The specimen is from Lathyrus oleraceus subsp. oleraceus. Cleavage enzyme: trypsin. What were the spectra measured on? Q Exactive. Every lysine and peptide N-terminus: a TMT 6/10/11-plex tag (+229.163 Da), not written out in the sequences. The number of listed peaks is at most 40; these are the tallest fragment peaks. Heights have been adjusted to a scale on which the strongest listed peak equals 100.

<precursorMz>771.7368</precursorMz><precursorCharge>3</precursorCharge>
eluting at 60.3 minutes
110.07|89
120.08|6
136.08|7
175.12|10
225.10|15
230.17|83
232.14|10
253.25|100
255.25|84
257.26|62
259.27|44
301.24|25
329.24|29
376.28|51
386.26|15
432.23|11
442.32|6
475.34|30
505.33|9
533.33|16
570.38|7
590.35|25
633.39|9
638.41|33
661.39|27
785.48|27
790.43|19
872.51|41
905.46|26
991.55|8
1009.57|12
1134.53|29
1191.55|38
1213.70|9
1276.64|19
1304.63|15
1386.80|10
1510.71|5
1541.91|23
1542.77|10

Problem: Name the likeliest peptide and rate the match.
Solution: VGFGAEDNDGLHSFYVK
Confidence in the match: almost certain, 99%

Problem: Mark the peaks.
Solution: 110.07 Imm-H; 120.08 Imm-F; 136.08 Imm-Y; 225.10 HS internal; 230.17 tag ion; 301.24 a1; 329.24 b1; 376.28 y1; 386.26 b2; 475.34 y2; 505.33 a3; 533.33 b3; 590.35 b4; 633.39 a5; 638.41 y3; 661.39 b5; 785.48 y4; 790.43 b6; 872.51 y5; 905.46 b7; 991.55 y6-H2O; 1009.57 y6; 1134.53 b9; 1191.55 b10; 1276.64 a11; 1304.63 b11; 1510.71 b13-H2O